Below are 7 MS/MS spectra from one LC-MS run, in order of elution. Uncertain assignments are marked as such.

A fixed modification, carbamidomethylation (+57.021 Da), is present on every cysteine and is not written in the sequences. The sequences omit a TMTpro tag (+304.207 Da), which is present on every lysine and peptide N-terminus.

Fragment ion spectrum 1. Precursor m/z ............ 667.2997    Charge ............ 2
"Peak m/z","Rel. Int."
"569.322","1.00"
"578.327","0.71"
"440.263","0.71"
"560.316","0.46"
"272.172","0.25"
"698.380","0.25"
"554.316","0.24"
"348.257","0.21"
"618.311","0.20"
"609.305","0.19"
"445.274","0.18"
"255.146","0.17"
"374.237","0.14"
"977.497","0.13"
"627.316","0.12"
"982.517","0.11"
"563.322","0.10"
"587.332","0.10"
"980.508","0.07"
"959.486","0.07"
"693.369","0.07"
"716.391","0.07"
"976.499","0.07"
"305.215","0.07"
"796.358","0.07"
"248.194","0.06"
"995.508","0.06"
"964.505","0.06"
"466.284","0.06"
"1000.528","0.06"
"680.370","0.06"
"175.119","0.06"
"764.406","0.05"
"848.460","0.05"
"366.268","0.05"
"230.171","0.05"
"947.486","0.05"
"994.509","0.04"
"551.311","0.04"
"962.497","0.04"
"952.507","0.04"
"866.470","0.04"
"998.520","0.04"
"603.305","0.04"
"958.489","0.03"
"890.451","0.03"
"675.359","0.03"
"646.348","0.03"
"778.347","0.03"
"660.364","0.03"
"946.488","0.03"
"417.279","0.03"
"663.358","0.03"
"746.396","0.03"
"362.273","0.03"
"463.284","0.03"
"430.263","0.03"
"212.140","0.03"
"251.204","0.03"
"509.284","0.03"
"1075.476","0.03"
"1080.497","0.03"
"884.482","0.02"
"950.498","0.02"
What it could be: {"S[Phospho]APSS[Phospho]PAPR": "weak, 55%", "S[Phospho]APS[Phospho]SPAPR": "weak, 40%"}
Protein: DENN domain-containing protein 4B (Dennd4b, Q3U1Y4)
Residues: 732-740
Interpreted peaks (best match):
y1	175.119
y2	272.172
y4	440.263
y2-NH3	255.146
y5-H3PO4	509.284
y7-H3PO4	693.369
y8-H3PO4	764.406
b2-H3PO4	445.274
b5-H3PO4	796.358
prec-H3PO4^2	618.311
whole tag	305.215

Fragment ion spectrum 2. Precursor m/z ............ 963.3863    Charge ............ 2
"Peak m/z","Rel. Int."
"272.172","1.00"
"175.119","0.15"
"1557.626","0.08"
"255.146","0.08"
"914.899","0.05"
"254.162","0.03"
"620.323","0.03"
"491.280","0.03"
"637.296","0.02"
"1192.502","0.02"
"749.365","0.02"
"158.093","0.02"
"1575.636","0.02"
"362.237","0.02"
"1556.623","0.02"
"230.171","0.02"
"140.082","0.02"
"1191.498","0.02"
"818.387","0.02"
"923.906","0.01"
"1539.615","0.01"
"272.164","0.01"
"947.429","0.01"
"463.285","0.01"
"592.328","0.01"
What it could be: {"GEEES[Phospho]EEDSYDPR": "very strong, 99%"}
Modifications: phosphorylation on S5
Theoretical neutral mass: 1924.7536 Da
Protein: Protein bassoon (Bsn, O88737)
Residues: 3297-3309
Residues the ladder does not order: S5-D8, S9-D11
Interpreted peaks:
y1	175.119
y2	272.172
y5	637.296
b1	362.237
b2	491.280
b3	620.323
b4	749.365
y1-NH3	158.093
y2-H2O	254.162
y2-NH3	255.146
b5-H3PO4	818.387
b6-H3PO4	947.429
b8-H3PO4	1191.498
b11-H3PO4	1556.623
a2	463.285
a3	592.328
b8-H3PO4 isotope	1192.502

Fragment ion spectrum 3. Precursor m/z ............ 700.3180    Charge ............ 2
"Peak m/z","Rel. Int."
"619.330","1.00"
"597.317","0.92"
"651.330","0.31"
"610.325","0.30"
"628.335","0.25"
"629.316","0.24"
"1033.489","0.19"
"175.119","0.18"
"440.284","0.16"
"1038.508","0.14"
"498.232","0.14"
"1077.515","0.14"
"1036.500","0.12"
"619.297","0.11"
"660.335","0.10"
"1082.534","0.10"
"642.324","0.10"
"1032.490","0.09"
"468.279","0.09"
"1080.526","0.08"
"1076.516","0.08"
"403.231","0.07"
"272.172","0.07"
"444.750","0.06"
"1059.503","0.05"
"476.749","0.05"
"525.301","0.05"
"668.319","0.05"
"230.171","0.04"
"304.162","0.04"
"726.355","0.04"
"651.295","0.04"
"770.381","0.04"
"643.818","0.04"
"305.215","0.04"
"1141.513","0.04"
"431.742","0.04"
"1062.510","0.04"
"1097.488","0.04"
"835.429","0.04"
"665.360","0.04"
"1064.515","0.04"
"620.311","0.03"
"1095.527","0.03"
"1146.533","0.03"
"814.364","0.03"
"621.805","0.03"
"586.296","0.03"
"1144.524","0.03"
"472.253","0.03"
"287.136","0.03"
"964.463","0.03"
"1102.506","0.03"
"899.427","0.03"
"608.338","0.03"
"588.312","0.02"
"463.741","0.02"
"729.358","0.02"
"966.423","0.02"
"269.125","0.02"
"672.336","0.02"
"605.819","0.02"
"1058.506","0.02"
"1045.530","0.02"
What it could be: {"YGM[Oxidation]GTS[Phospho]VER": "strong, 90%", "YGM[Oxidation]GT[Phospho]SVER": "very weak, 5%"}
Modifications: oxidation on M3 and phosphorylation on S6
Theoretical neutral mass: 1398.6175 Da
Protein: Pyruvate dehydrogenase E1 component subunit alpha, somatic form, mitochondrial (Pdha1, P35486)
Residues: 227-235
Residues the ladder does not order: T5-S6
Interpreted peaks (best match):
y1	175.119
y2	304.162
y3	403.231
b1	468.279
b2	525.301
b3	672.336
b4	729.358
y2-NH3	287.136
y4-H3PO4	472.253
b3-CH4SO	608.338
b4-CH4SO	665.360
b6-H3PO4	899.427
a1	440.284
prec-H3PO4^2	651.330
prec-CH4SO^2	668.319
whole tag	305.215

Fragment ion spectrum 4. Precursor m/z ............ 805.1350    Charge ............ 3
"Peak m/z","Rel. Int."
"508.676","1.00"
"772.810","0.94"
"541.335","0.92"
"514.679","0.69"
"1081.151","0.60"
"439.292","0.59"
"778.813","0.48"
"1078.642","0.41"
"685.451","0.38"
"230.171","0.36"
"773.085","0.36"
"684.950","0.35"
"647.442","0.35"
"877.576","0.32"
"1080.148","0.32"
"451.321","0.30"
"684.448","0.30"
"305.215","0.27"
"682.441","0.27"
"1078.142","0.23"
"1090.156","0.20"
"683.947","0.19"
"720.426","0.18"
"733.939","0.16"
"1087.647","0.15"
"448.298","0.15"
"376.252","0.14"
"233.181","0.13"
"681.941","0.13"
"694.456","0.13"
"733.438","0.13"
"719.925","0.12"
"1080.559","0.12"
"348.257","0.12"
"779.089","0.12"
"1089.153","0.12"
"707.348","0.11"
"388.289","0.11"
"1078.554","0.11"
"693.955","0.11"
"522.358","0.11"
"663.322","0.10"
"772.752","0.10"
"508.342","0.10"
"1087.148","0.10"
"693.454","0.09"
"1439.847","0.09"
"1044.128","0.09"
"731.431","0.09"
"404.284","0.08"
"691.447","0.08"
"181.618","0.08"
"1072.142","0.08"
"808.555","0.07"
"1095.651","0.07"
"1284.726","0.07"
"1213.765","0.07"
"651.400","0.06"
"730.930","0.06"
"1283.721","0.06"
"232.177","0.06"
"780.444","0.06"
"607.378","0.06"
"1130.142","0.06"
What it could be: {"AKS[Phospho]PEKEEAK": "strong, 90%"}
Modifications: phosphorylation on S3
Theoretical neutral mass: 2412.3772 Da
Protein: Neurofilament heavy polypeptide (Nefh, P19246)
Residues: 865-874
Residues the ladder does not order: P4-K6
Interpreted peaks:
y1	451.321
y2	522.358
y3	651.400
y4	780.444
y7^2	719.925
b1	376.252
b2	808.555
b3-H3PO4	877.576
b3-H3PO4^2	439.292
a1	348.257
whole tag	305.215
y7^2 isotope	720.426

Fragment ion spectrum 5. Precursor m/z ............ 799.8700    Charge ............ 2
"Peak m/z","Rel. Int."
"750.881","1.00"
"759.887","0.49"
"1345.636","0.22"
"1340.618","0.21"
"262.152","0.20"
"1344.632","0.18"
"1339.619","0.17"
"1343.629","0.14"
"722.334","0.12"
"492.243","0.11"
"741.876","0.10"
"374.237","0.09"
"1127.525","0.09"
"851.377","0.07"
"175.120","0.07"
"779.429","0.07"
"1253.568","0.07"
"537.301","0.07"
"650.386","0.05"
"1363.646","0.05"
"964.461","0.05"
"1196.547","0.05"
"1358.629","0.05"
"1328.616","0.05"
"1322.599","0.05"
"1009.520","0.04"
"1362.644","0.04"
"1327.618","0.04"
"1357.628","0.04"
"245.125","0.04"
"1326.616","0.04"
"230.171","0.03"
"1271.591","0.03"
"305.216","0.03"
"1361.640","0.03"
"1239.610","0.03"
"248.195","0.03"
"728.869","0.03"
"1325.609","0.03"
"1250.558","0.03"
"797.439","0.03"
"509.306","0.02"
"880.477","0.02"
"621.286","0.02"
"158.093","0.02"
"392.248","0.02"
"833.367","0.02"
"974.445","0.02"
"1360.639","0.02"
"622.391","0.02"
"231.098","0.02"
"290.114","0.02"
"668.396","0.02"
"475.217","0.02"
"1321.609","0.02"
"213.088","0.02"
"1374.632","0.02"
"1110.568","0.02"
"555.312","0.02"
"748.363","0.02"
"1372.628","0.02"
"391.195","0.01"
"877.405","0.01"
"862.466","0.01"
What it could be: {"S[Phospho]YIETETESR": "very strong, 99%"}
Modifications: phosphorylation on S1
Theoretical neutral mass: 1597.7197 Da
Protein: Ankyrin-2 (Ank2, Q8C8R3)
Residues: 3362-3371
Residues the ladder does not order: none
Interpreted peaks:
y1	175.120
y2	262.152
y3	391.195
y4	492.243
y5	621.286
y6	722.334
y7	851.377
y8	964.461
y9	1127.525
b3	748.363
b4	877.405
y1-NH3	158.093
y2-NH3	245.125
y4-NH3	475.217
y7-H2O	833.367
b2-H3PO4	537.301
b3-H3PO4	650.386
b4-H3PO4	779.429
b5-H3PO4	880.477
b6-H3PO4	1009.520
b7-H3PO4	1110.568
b8-H3PO4	1239.610
prec-H3PO4^2	750.881
ET-H2O internal	213.088
ET internal	231.098
whole tag	305.216

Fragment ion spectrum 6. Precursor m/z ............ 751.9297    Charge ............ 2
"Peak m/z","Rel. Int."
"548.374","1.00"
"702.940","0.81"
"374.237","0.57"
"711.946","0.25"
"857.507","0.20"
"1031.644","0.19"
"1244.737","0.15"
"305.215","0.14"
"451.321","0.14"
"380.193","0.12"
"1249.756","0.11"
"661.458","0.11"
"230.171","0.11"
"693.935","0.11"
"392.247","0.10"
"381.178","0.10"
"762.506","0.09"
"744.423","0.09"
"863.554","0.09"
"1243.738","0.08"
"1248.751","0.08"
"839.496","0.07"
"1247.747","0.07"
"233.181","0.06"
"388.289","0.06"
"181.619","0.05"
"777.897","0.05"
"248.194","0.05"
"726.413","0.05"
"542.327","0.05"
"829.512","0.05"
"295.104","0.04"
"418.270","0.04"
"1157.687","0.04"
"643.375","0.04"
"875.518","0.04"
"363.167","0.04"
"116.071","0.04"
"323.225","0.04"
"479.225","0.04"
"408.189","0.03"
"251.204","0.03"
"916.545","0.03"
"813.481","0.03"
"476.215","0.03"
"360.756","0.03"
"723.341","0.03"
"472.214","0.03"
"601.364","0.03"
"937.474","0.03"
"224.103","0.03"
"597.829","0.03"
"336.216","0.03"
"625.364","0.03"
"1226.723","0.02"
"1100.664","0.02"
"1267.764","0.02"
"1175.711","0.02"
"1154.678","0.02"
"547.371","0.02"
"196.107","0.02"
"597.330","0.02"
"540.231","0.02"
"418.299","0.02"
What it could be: {"S[Phospho]PATTLPK": "very strong, 99%"}
Modifications: phosphorylation on S1
Theoretical neutral mass: 1501.8402 Da
Protein: Microtubule-associated protein 4 (Map4, P27546)
Residues: 798-805
Residues the ladder does not order: P2-A3
Interpreted peaks:
y1	451.321
y2	548.374
y3	661.458
y4	762.506
y5	863.554
y7	1031.644
b1	472.214
b3-H3PO4	542.327
b4-H3PO4	643.375
b4-H2O	723.341
b5-H3PO4	744.423
b6-H3PO4	857.507
b6-H2O	937.474
prec-H3PO4^2	702.940
whole tag	305.215

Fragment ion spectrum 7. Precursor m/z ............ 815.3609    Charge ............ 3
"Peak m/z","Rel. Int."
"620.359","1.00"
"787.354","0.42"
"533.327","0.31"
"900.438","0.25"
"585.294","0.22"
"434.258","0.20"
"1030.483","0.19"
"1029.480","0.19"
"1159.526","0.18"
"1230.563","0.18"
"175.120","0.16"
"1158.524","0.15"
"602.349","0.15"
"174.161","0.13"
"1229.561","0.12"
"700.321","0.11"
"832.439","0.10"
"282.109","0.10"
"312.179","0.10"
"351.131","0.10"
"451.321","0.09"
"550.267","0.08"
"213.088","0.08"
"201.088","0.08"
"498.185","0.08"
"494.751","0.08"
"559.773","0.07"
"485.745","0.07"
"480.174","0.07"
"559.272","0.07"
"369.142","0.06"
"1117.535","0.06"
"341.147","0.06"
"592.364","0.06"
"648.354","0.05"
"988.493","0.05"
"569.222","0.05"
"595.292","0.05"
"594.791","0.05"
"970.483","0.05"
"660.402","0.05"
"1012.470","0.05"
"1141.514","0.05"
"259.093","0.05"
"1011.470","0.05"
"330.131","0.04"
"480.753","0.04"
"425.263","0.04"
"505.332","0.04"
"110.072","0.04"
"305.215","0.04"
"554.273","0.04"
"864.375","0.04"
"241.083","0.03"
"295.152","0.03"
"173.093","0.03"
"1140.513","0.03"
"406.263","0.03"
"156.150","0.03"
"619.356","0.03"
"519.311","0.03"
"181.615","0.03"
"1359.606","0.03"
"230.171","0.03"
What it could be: {"EVSPDS[Phospho]SEAEELSDCLHR": "weak, 60%", "EVSPDSS[Phospho]EAEELSDCLHR": "weak, 40%"}
Protein: Chloride channel CLIC-like protein 1 (Clcc1, Q99LI2)
Residues: 53-70
Interpreted peaks (best match):
y1	175.120
y2	312.179
y3	425.263
y4	585.294
y5	700.321
y6	787.354
y7	900.438
y8	1029.480
y9	1158.524
y10	1229.561
b1	434.258
b2	533.327
b3	620.359
b5	832.439
y2-NH3	295.152
y8-H2O	1011.470
y9-H2O	1140.513
b3-H2O	602.349
b7-H3PO4	988.493
b8-H3PO4	1117.535
a1	406.263
a2	505.332
a3	592.364
EA-CO internal	173.093
EA internal	201.088
PD internal	213.088
EE-H2O internal	241.083
EE internal	259.093
EAE internal	330.131
immonium H	110.072
whole tag	305.215
y8-H2O isotope	1012.470
y8 isotope	1030.483
y9 isotope	1159.526
y10 isotope	1230.563

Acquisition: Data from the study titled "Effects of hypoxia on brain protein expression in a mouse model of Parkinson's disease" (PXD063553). In terms of species, the sample is from Mus musculus. Recorded for this sample: strain: C57BL/6J; material: substantia nigra; extract: phosphopeptide enrichment (Fe-NTA); method: TMTpro multiplex, Orbitrap LC-MS/MS; mixed conditions: alpha-synuclein monomer or preformed fibril injection, normoxia (21% oxygen) or hypoxia (11% oxygen). Enzyme: trypsin. Peptides were fragmented with HCD.